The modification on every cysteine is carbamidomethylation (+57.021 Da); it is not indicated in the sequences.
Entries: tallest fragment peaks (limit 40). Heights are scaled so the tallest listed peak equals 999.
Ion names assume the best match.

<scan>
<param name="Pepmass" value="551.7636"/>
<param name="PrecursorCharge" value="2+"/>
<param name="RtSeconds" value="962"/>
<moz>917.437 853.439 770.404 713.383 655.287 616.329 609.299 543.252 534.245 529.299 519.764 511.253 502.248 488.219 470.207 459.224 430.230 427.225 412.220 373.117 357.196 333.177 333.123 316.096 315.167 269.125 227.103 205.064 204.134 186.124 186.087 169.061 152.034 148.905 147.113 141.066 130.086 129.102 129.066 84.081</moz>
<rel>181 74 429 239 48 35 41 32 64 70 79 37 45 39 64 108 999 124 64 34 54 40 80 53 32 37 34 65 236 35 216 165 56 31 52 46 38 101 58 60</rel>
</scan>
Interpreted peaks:
  84.081 Imm-K-NH3
  129.102 y1-H2O
  130.086 y1-NH3
  147.113 y1
  169.061 b2-NH3
  186.087 b2
  186.124 y2-H2O
  204.134 y2
  205.064 internal M(+15.99)G
  227.103 internal PE
  269.125 b3-CH4SO
  315.167 y3-H2O
  316.096 b3-NH3
  333.123 b3
  333.177 y3
  357.196 y7++
  373.117 b4-NH3
  412.220 y4-H2O
  427.225 y9-CH4SO++
  430.230 y4
  459.224 y9++
  519.764 prec-CH4SO++
  529.299 y5
  543.252 prec-NH3++
  609.299 b7-CH4SO
  616.329 y6
  655.287 b7-H2O
  713.383 y7
  770.404 y8
  853.439 y9-CH4SO
  917.437 y9
Candidate peptides:
1. GQM(+15.99)GPSVPEGK, almost certain
Molecular formula: C45H75N13O17S
Error: +0.2 ppm
Intensity explained: 90%
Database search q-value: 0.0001
Source protein: Altered inheritance of mitochondria protein 32 (KIW84_035263, A0A9D4Y389)
Residues: 233-243
Protein's organism: Pisum sativum

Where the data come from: Material from Lathyrus oleraceus was analysed. Sample conditions: material: chloroplast membrane fraction; extract: sucrose gradient membrane fraction, in-gel tryptic digest. Digestion was done with trypsin. Which instrument? Orbitrap Eclipse.